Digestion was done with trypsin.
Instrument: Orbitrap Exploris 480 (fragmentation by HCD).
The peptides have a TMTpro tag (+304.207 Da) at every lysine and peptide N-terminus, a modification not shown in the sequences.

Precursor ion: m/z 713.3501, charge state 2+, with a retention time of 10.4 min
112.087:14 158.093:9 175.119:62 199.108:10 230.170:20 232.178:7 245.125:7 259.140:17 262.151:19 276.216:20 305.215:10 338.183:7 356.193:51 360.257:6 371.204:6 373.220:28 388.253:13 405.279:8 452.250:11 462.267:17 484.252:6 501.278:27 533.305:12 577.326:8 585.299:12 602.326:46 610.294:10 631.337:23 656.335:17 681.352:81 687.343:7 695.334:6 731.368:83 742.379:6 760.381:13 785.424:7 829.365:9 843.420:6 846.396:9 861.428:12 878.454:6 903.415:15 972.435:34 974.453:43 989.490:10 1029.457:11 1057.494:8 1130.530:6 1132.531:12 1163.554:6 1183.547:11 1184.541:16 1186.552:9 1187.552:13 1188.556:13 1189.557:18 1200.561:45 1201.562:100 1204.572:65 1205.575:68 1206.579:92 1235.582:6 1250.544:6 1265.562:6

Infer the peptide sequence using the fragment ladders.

The precursor ion (m/z 713.3501, charge 2+) has a neutral mass of 1424.686 Da.

y-ion series, C-terminus onward, starting at 19.018 (water plus a proton):
y1 175.119: +156.101 = R
y3 373.220: +198.101 = perhaps P + T (order unknown)
y4 501.278: +128.058 = Q
y5 602.326: +101.048 = T
y6 731.368: +129.042 = E
y7 846.396: +115.028 = D
y8 903.415: +57.019 = G
y9 974.453: +71.038 = A
Delta (MH+ - last y): 451.24 = M(+15.99) with the terminal +304.21

b series, read from the N-terminus, starting from a proton (1.007):
b1 452.250: +451.243 = M(+15.99) with the terminal +304.21
b? 695.334: +243.084 = perhaps D + Q, or E + N, or G + W (order unknown)

Putting the steps together: M[Oxidation]AGDETQ{198.101}R. This is not a full sequence.

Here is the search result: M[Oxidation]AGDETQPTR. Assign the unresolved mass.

198.101: PT, 198.100 by calculation
Its calculated mass is 1424.689 Da, and the precursor gives 1424.686.

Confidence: firm, 99%
Peak labels: 112.087 imm R-NH3 | 158.093 y1-NH3 | 175.119 y1 | 259.140 y2-NH3 | 305.215 whole tag | 356.193 y3-NH3 | 373.220 y3 | 452.250 b1 | 484.252 y4-NH3 | 501.278 y4 | 585.299 y5-NH3 | 602.326 y5 | 631.337 b4-CH4SO | 681.352 p-CH4SO++ | 695.334 b4 | 731.368 y6 | 760.381 b5-CH4SO | 829.365 y7-NH3 | 846.396 y7 | 861.428 b6-CH4SO | 903.415 y8 | 974.453 y9 | 989.490 b7-CH4SO | 1132.531 b8-H2O